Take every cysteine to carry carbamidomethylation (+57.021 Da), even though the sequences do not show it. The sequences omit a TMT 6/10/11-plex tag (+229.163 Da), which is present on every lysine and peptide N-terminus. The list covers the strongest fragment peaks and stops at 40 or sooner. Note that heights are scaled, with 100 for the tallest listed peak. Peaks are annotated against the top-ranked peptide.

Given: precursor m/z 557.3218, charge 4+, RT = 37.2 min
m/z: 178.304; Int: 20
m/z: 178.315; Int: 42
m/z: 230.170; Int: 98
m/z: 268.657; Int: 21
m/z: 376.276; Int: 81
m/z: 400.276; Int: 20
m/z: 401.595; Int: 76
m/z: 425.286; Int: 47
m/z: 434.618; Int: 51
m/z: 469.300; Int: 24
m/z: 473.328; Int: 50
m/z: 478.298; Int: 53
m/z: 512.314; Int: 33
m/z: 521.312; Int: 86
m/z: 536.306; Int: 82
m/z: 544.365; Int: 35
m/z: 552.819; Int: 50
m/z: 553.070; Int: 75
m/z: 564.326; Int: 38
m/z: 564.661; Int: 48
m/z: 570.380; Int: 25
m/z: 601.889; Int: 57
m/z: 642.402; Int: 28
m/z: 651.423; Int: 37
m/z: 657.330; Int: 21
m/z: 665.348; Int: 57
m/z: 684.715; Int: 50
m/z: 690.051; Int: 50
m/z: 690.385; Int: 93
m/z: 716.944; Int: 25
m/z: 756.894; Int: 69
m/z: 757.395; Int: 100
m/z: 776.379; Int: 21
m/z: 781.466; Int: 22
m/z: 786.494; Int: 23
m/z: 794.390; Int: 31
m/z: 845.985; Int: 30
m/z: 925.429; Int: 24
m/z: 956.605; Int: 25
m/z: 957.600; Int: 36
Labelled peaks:
m/z 230.17: intact tag
m/z 268.66: y2++
m/z 376.28: y1
m/z 401.60: b4+++
m/z 434.62: b5+++
m/z 478.30: b6+++
m/z 521.31: b7+++
m/z 536.31: y2
m/z 552.82: precursor-H2O++++
m/z 553.07: precursor-NH3++++
m/z 564.33: b8+++
m/z 564.66: b8+++ M+1
m/z 601.89: b4++
m/z 651.42: b5++
m/z 665.35: y3
m/z 716.94: b6++
m/z 776.38: y4-H2O
m/z 781.47: b7++
m/z 794.39: y4
m/z 845.99: b8++
m/z 925.43: y5
Possible sequences:
  KKEEVMEECK [99%]
Modified residues: only the fixed ones
Precursor mass error: +0.4 ppm
Intensity explained: 57%
Bond coverage: 6 of 9
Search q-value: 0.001

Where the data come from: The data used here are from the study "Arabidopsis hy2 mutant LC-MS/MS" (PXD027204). The specimen is from Arabidopsis thaliana. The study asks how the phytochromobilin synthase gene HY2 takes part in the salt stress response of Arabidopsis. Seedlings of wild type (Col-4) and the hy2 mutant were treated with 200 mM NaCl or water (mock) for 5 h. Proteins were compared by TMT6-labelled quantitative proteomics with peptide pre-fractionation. Sample conditions: strain: Col-4; material: seedlings; genotype: wild type; medium: half-strength Murashige and Skoog, 1% sucrose, agar; fraction: 5. The protein sample was treated with trypsin for digestion. Data were collected with HCD fragmentation on Orbitrap Fusion Lumos.